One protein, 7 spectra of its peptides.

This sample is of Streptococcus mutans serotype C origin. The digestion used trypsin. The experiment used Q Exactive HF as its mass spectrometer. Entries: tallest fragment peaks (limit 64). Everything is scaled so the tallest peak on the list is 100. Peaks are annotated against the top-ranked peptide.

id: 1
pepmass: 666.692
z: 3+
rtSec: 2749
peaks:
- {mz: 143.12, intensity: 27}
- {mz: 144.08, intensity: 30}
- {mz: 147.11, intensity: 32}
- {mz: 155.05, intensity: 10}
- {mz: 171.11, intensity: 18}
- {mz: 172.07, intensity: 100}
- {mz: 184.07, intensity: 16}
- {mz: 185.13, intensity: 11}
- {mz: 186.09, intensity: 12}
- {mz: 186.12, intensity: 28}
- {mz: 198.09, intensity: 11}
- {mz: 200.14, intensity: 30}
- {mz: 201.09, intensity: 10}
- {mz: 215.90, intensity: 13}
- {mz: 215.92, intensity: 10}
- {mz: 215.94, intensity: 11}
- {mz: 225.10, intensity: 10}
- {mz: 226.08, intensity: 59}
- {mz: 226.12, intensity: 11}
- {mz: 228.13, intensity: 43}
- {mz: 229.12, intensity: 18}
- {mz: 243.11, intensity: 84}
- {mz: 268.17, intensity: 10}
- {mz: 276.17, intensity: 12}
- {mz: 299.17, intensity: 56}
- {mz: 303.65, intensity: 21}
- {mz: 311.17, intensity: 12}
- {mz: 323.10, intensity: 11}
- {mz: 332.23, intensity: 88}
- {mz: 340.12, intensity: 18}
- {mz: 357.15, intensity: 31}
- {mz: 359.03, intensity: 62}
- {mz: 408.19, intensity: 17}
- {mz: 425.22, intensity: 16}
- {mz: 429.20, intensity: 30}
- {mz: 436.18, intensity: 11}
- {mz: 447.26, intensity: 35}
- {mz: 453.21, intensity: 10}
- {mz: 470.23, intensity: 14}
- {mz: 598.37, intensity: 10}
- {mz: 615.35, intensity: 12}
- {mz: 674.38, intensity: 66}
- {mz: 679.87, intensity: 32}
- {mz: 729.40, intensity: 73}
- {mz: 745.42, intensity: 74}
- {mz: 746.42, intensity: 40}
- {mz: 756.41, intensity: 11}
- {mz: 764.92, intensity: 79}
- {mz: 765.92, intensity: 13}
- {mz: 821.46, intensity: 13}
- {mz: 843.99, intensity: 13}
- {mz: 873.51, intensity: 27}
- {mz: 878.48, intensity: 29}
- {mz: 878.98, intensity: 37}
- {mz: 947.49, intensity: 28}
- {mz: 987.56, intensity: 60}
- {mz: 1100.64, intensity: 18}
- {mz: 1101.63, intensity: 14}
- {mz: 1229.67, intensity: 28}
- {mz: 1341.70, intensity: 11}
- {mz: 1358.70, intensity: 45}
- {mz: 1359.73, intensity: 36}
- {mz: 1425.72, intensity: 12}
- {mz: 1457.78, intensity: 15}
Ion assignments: 147.11: y1 +K, 332.23: y3 +GK, 447.26: y4 +D, 674.38: y7 +GGI, 745.42: y8 +A, 873.51: y9 +K, 987.56: y10 +N, 1100.64: y11 +I, 615.35: y12++ +E, 679.87: y13++ +E, 1457.78: y14 +V, 729.40: y14++, 764.92: y15++ +A, 821.46: y16++ +L, 878.48: y17++ +N, 172.07: b2 +NG, 243.11: b3 +A, 357.15: b4 +N, 470.23: b5 +L, 1341.70: y13-NH3, 756.41: y15-NH3++, 155.05: b2-NH3, 225.10: b3-H2O, 226.08: b3-NH3, 340.12: b4-NH3, 453.21: b5-NH3, 144.08: a2, 143.12: int AV-CO, 171.11: int AV, 185.13: int LA, 186.09: int AN, 186.12: int GK, 200.14: int KA, 228.13: int NL, 229.12: int VE, 299.17: int ANL, 429.20: int AVEE, 878.98: y17++ M+1
Call: NGANLAVEEINKAGGIDGKK
Probability correct: 0.99

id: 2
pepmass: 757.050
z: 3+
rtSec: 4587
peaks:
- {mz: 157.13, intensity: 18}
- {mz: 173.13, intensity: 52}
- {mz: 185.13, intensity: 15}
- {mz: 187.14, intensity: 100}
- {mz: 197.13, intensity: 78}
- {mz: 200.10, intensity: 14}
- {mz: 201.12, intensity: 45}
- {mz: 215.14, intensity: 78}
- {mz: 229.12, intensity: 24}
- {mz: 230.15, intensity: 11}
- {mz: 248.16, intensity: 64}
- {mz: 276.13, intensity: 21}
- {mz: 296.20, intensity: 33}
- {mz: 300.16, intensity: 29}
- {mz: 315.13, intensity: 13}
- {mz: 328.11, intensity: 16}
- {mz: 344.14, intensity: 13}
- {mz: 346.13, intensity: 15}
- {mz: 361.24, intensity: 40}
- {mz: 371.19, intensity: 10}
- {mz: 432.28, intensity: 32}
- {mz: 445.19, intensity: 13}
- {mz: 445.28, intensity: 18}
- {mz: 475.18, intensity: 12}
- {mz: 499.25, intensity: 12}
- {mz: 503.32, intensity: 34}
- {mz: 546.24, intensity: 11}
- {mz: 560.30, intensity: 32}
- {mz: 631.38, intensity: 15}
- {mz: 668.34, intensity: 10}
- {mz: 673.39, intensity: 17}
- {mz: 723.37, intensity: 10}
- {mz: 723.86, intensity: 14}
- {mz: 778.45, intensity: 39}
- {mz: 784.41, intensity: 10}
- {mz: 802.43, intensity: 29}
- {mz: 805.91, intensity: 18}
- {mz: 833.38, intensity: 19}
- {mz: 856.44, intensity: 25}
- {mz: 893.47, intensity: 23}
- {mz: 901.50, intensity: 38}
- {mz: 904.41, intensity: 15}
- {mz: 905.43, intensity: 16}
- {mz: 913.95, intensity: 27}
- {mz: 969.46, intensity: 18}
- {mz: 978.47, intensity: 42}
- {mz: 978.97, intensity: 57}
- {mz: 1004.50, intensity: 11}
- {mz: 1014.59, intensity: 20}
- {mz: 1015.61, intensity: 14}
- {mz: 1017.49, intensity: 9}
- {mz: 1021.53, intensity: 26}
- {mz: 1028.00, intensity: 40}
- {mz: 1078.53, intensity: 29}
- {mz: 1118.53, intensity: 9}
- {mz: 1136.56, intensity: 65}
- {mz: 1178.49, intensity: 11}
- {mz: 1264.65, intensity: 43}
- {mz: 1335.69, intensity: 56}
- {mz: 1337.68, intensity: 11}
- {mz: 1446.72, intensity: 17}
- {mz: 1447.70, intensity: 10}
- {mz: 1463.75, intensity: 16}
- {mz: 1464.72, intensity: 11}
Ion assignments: 248.16: y2 +TK, 361.24: y3 +L, 432.28: y4 +A, 503.32: y5 +A, 631.38: y6 +Q, 778.45: y7 +F, 893.47: y8 +D, 1021.53: y9 +Q, 1136.56: y10 +D, 1264.65: y11 +K, 1335.69: y12 +A, 1463.75: y13 +Q, 805.91: y14++ +F, 856.44: y15++ +T, 913.95: y16++ +D, 978.47: y17++ +E, 1028.00: y18++ +V, 1078.53: y19++ +T, 215.14: b2 +IT, 230.15: y2-H2O, 1004.50: y9-NH3, 1446.72: y13-NH3, 723.37: y13-H2O++, 723.86: y13-NH3++, 905.43: y16-NH3++, 969.46: y17-H2O++, 197.13: b2-H2O, 296.20: b3-H2O, 187.14: a2, 157.13: int AL-CO, 173.13: int TV-CO, 185.13: int AL, 200.10: int QA, 201.12: int TV, 229.12: int VE, 276.13: int FQ, 344.14: int VED, 445.19: int TVED, 978.97: y17++ M+1
Call: ITVEDTFQAKDQDFQAALTK
Probability correct: 0.99

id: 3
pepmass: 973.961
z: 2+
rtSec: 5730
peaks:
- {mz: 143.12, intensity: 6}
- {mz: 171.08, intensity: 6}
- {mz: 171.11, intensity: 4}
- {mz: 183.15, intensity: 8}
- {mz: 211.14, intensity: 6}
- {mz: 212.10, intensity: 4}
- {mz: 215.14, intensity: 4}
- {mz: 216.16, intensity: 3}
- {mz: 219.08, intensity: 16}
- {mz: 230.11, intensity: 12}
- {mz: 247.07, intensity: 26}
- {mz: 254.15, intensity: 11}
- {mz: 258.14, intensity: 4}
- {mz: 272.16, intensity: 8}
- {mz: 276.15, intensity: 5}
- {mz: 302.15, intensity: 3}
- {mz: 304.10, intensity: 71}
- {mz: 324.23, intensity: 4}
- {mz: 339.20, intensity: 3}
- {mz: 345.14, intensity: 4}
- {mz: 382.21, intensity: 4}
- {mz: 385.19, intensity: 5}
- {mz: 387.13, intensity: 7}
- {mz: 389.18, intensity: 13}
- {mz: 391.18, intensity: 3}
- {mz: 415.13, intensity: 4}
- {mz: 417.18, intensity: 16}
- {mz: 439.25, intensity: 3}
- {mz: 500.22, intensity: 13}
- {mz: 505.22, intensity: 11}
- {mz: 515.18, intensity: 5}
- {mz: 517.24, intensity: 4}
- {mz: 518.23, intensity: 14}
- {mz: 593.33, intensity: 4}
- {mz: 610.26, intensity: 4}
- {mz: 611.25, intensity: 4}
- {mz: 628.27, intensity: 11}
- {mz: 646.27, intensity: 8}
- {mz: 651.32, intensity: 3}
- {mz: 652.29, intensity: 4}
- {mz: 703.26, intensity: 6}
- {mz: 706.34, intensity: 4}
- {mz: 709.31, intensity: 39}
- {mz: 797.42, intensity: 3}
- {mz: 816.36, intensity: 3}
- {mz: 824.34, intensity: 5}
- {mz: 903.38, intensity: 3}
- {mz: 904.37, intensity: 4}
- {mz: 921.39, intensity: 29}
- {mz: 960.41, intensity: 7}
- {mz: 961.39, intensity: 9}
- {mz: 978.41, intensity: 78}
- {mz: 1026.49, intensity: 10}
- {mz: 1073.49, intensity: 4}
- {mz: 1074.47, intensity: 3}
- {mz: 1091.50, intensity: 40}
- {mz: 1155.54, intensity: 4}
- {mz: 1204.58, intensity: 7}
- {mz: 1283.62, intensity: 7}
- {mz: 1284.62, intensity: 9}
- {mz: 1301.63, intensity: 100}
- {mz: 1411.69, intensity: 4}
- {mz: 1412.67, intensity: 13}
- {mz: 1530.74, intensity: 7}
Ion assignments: 276.15: y2 +EK, 391.18: y3 +D, 505.22: y4 +N, 652.29: y5 +F, 709.31: y6 +G, 824.34: y7 +D, 921.39: y8 +P, 978.41: y9 +G, 1091.50: y10 +L, 1204.58: y11 +I, 1301.63: y12 +P, 651.32: y12++, 1530.74: y14 +TQ, 247.07: b2 +DM, 304.10: b3 +G, 417.18: b4 +L, 518.23: b5 +T, 258.14: y2-H2O, 903.38: y8-H2O, 904.37: y8-NH3, 960.41: y9-H2O, 961.39: y9-NH3, 1073.49: y10-H2O, 1074.47: y10-NH3, 1283.62: y12-H2O, 1284.62: y12-NH3, 1411.69: y13-H2O, 1412.67: y13-NH3, 706.34: y13-H2O++, 500.22: b5-H2O, 628.27: b6-H2O, 219.08: a2, 389.18: a4, 143.12: int GL-CO, 171.11: int GL, 183.15: int PI-CO, 211.14: int PI, 212.10: int TQ-H2O, 215.14: int LT, 230.11: int TQ, 254.15: int GLT-H2O, 272.16: int GLT, 302.15: int MGL, 324.23: int PIL, 339.20: int QPI, 593.33: int PILGPD
Call: DMGLTQPILGPDGFNDEK
Probability correct: 0.99

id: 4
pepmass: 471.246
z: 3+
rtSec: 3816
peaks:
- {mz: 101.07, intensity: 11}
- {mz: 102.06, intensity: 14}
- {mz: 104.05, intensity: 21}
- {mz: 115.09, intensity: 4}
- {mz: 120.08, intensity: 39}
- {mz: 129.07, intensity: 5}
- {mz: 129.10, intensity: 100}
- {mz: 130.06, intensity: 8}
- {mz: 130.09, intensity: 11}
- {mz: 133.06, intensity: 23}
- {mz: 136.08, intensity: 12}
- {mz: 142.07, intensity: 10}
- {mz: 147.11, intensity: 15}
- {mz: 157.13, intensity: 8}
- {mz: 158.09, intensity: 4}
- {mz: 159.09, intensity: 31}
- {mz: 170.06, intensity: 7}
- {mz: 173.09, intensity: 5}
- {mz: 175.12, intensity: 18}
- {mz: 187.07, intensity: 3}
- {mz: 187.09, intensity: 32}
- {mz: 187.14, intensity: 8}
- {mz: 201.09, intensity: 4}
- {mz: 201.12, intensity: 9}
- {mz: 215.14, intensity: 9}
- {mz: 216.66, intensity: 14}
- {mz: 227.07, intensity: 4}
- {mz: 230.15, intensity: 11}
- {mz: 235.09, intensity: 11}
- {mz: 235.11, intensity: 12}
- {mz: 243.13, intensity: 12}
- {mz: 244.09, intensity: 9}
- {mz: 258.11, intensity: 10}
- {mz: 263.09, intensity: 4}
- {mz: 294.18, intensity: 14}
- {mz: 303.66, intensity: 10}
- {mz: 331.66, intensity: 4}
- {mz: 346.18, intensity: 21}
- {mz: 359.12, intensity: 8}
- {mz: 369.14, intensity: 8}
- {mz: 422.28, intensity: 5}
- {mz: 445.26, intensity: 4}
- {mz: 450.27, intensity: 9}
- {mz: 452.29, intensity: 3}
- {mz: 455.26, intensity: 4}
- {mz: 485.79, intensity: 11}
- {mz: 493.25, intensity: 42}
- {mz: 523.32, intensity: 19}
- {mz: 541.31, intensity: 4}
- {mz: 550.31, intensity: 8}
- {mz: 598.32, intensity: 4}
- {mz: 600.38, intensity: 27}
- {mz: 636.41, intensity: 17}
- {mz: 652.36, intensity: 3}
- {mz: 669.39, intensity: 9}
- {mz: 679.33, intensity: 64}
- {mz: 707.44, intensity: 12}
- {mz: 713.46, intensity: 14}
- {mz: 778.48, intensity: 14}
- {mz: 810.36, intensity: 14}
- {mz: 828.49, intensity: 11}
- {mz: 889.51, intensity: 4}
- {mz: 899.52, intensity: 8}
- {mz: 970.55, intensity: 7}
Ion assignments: 147.11: y1 +K, 294.18: y2 +F, 422.28: y3 +K, 523.32: y4 +T, 636.41: y5 +L, 707.44: y6 +A, 778.48: y7 +A, 244.09: b2 +DQ, 359.12: b3 +D, 129.10: y1-H2O, 130.09: y1-NH3, 889.51: y8-NH3, 445.26: y8-NH3++, 227.07: b2-NH3, 101.07: immonium Q, 120.08: immonium F
Call: DQDFQAALTKFK
Probability correct: 0.99
Probably co-isolated: VKLEQALEAADIKPSIR [z=4] - 175.12: y1, 600.38: y5, 669.39: b6, 713.46: y6, 828.49: y7

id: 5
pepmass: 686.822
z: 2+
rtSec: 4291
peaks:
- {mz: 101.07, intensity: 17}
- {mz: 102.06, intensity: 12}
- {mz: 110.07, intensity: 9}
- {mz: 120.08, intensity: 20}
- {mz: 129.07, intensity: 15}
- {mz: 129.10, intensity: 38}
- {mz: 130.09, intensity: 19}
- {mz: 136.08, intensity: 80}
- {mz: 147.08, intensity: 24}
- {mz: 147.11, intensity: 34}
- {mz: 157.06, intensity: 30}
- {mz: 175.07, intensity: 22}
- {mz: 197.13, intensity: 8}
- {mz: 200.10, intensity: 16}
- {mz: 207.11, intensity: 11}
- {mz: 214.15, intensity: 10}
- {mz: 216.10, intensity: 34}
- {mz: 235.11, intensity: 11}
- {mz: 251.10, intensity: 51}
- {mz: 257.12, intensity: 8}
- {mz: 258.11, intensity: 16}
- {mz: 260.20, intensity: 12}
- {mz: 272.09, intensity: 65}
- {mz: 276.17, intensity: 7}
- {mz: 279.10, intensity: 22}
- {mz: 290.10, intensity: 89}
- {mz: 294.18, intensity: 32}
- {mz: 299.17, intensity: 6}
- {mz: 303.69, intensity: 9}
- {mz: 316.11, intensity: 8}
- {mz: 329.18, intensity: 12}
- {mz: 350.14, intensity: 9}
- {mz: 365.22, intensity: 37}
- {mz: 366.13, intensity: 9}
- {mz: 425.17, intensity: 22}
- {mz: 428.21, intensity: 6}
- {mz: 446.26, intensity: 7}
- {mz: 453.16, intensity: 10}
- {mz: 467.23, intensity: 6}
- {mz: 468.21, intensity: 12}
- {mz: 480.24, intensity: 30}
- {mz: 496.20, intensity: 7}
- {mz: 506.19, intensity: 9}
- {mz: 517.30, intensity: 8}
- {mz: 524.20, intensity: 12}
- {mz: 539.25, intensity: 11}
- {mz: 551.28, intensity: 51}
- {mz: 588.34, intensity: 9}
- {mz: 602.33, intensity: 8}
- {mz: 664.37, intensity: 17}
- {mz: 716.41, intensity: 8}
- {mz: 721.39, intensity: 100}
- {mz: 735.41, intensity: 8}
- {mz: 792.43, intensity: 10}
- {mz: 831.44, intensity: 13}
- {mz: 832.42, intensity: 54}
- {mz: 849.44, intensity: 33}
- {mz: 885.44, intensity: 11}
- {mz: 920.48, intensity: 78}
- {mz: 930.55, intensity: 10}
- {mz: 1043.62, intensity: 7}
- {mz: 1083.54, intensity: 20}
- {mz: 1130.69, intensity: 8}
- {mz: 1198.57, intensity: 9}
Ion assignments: 147.11: y1 +K, 294.18: y2 +F, 365.22: y3 +A, 480.24: y4 +D, 551.28: y5 +A, 664.37: y6 +I, 721.39: y7 +G, 849.44: y8 +Q, 920.48: y9 +A, 1083.54: y10 +Y, 1198.57: y11 +D, 175.07: b2 +SS, 290.10: b3 +D, 453.16: b4 +Y, 524.20: b5 +A, 129.10: y1-H2O, 130.09: y1-NH3, 276.17: y2-H2O, 831.44: y8-H2O, 832.42: y8-NH3, 157.06: b2-H2O, 272.09: b3-H2O, 506.19: b5-H2O, 147.08: a2, 425.17: a4, 496.20: a5, 200.10: int AQ, 207.11: int YA-CO, 235.11: int YA, 251.10: int DY-CO, 257.12: int AQG, 258.11: int ADA, 279.10: int DY, 299.17: int QGI, 350.14: int DYA, 366.13: int SDY, 101.07: immonium Q, 120.08: immonium F, 136.08: immonium Y
Call: SSDYAQGIADAFK
Probability correct: 0.99

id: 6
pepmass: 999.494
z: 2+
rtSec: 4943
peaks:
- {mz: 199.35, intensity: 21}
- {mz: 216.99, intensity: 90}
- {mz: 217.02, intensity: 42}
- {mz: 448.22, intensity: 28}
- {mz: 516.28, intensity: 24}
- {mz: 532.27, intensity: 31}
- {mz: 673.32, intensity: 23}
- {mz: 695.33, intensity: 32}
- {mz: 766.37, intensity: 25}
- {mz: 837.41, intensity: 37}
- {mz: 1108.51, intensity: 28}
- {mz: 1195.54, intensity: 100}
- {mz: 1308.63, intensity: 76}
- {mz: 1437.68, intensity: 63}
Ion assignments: 532.27: y5, 695.33: y6 +Y, 766.37: y7 +A, 837.41: y8 +A, 1108.51: y11 +GDV, 1195.54: y12 +S, 1308.63: y13 +L, 1437.68: y14 +E, 448.22: b4, 673.32: b6-NH3
Call: IGYNLELSGDVAAYGQAEK
Probability correct: 0.99

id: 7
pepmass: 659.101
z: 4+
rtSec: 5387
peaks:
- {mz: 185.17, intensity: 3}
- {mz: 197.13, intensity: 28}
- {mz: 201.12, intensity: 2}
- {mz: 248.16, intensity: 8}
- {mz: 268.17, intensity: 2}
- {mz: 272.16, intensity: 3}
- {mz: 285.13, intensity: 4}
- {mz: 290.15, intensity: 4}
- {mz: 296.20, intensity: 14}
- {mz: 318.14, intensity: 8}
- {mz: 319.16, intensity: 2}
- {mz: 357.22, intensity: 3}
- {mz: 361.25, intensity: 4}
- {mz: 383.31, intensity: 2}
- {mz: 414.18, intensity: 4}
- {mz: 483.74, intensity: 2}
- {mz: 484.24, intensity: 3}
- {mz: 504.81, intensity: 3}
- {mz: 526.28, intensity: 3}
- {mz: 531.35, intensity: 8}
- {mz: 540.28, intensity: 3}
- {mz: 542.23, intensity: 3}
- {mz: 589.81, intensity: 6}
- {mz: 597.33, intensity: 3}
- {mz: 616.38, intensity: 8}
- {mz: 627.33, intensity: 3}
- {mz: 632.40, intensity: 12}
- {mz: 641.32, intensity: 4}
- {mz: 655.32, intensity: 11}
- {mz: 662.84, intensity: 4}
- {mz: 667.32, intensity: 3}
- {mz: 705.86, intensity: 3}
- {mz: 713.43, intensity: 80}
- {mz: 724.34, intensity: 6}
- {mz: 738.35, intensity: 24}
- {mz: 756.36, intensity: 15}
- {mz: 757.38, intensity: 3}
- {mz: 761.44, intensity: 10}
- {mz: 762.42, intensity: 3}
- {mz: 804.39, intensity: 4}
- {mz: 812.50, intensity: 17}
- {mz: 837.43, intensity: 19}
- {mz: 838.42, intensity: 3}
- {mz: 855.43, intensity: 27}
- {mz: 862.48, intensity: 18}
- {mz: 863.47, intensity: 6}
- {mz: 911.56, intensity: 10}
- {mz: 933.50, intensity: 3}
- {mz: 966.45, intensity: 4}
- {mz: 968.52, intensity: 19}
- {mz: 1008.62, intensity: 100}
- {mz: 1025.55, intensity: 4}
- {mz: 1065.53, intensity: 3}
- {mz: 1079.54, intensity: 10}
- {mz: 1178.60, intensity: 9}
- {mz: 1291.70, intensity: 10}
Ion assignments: 248.16: y2 +TK, 361.25: y3 +I, 531.35: y5 +GL, 632.40: y6 +T, 761.44: y7 +E, 862.48: y8 +T, 1025.55: y9 +Y, 966.45: b8, 483.74: b8++, 1079.54: b9 +I, 540.28: b9++, 1178.60: b10 +V, 589.81: b10++, 1291.70: b11 +I, 662.84: y12-H2O++
Call: FKNKDFDAIVIPGYYTETGLITK
Probability correct: 0.99
Probably co-isolated: FHEAGITVIPVVPSVALAR [z=3] - 285.13: b2, 414.18: b3, 542.23: b5, 616.38: y6, 655.32: b6, 713.43: y7, 756.36: b7, 855.43: b8, 911.56: y9, 968.52: b9, 1008.62: y10

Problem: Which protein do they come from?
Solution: ABC transporter substrate-binding protein (IGS65_000420, A0AAX1K2I9).

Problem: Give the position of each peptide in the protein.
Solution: IGYNLELSGDVAAYGQAEK (42-60), NGANLAVEEINKAGGIDGKK (61-80), SSDYAQGIADAFK (189-201), ITVEDTFQAKDQDFQAALTK (208-227), DQDFQAALTKFK (218-229), FKNKDFDAIVIPGYYTETGLITK (228-250), DMGLTQPILGPDGFNDEK (254-271).

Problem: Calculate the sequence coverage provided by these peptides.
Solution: They account for 113 of the protein's 390 residues (29%).